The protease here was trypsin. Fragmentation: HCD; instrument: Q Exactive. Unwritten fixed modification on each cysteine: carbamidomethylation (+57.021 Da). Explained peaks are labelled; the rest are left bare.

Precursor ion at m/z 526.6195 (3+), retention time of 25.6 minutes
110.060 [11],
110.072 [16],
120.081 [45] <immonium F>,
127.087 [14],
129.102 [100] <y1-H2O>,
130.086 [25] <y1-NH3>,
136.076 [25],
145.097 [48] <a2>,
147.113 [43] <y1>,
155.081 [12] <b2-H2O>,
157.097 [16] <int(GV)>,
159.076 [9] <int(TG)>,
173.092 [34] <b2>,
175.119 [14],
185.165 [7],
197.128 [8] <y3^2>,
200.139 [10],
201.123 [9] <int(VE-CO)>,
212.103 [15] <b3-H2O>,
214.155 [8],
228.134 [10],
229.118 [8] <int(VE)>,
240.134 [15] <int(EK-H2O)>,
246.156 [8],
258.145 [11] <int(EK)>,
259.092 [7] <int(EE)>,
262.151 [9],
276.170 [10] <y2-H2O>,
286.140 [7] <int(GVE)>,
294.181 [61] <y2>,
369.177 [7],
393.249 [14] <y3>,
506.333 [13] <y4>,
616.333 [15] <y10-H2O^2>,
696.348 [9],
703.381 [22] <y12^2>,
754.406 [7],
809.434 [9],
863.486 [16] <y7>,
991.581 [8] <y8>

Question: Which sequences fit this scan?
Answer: ATGVEEKEEVLVFK (confidence 99%)